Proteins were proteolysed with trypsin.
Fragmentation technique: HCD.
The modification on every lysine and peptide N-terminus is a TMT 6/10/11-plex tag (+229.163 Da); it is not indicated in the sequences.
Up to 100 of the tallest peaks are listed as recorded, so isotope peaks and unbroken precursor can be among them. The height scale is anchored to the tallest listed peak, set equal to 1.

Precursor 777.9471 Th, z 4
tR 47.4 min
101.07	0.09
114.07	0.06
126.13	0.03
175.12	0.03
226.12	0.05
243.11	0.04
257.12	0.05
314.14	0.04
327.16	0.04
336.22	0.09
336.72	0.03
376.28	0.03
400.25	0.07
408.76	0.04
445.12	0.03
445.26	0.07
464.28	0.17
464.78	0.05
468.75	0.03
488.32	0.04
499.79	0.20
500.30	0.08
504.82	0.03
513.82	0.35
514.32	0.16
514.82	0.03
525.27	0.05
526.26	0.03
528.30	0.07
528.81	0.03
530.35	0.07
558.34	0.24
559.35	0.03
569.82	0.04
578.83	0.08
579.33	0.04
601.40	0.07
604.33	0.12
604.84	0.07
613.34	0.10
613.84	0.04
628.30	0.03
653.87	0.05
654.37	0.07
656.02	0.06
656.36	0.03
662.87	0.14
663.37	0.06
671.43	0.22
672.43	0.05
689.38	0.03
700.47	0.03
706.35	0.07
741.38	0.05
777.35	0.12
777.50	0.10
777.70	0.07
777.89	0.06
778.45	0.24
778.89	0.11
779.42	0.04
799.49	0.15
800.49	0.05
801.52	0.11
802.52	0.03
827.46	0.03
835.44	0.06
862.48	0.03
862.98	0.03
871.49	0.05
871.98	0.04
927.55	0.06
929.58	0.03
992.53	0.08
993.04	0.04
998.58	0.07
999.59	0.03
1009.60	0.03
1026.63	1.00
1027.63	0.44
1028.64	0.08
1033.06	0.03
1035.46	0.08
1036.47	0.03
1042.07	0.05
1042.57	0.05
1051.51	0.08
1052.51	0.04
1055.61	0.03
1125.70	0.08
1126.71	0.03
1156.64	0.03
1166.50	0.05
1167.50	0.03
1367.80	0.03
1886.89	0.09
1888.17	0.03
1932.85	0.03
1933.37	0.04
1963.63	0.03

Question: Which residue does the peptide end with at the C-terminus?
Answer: It is arginine (R).

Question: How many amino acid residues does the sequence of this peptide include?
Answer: The peptide is 27 residues long.

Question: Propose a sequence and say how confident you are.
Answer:
- SQILQQAGTSVLSQANQVPQTVLSLLR (confident)

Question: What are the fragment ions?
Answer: 101.07 is imm. Q, 126.13 is reporter ion, 175.12 is y(1)+, 226.12 is internal PQ, 243.11 is internal NQ, 257.12 is internal QQ, 314.14 is internal QAN, 327.16 is internal PQT, 445.26 is b(2)+, 488.32 is y(4)+, 504.82 is y(9)-H2O++, 513.82 is y(9)++, 514.32 is y(9)++ M+1, 514.82 is y(9)++ M+2, 530.35 is a(3)+, 558.34 is b(3)+, 559.35 is b(3)+ M+1, 601.40 is y(5)+, 671.43 is b(4)+, 672.43 is b(4)+ M+1, 700.47 is y(6)+, 799.49 is b(5)+, 800.49 is b(5)+ M+1, 801.52 is y(7)+, 802.52 is y(7)+ M+1, 827.46 is y(15)++, 927.55 is b(6)+, 929.58 is y(8)+, 998.58 is b(7)+, 999.59 is b(7)+ M+1, 1009.60 is y(9)-NH3+, 1026.63 is y(9)+, 1027.63 is y(9)+ M+1, 1028.64 is y(9)+ M+2, 1055.61 is b(8)+, 1125.70 is y(10)+, 1126.71 is y(10)+ M+1, 1156.64 is b(9)+, 1367.80 is y(12)+